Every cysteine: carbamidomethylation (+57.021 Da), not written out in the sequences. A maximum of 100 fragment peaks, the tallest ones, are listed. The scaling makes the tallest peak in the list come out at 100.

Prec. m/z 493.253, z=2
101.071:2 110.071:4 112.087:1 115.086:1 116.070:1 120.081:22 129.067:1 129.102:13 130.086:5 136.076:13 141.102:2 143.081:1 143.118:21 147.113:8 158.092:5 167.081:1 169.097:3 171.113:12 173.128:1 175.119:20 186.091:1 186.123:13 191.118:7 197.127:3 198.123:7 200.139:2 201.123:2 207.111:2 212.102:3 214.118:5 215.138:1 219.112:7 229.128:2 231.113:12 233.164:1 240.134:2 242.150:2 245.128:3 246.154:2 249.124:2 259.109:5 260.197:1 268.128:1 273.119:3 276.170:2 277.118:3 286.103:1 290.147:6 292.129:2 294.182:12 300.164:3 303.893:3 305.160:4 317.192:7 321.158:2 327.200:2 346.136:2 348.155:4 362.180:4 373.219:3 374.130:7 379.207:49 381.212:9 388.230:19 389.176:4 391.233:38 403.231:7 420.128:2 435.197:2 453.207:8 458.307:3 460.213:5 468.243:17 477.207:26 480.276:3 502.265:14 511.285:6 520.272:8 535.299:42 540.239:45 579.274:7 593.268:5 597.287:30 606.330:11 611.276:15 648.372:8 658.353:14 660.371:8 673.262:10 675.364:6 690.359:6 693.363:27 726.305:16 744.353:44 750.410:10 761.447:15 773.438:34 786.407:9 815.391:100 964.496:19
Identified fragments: y1+ at 147.11; y2+ at 294.18; y3+ at 381.21; y4+ at 468.24; y5+ at 597.29; y6+ at 744.35; y7+ at 815.39; b2+ at 171.11; b3+ at 242.15; y1-H2O+ at 129.10; y1-NH3+ at 130.09; y2-H2O+ at 276.17; y5-H2O+ at 579.27; a2+ at 143.12; internal AFE at 348.16; imm F at 120.08
Putative peptide: AVAFESSFK (very high, 99%)
Modified residues: none; Calculated mass: 984.4916 Da; Share of listed intensity explained: 31%; Protein: Uncharacterized protein (PPAR00522_LOCUS12960, A0A7S0V8A8); Order not fixed by the main ion series: A1-V2

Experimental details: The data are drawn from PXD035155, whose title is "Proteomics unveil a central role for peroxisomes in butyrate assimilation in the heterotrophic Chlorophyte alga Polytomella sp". The sample is from Polytomella sp. SAG 198.80. Total cell proteins stacked in 12% SDS-PAGE, in-gel trypsin digestion; nanoLC-MS/MS on Ultimate 3000 RSLCnano with C18 column (80 min gradient) and Q Exactive HF; label-free MS1 quantification. The sample: strain: SAG 198.80; material: cells; medium: HAP medium with acetate (1 gC/L); time: exponential growth phase. Digestion protease: trypsin. The mass spectrometer was Q Exactive HF.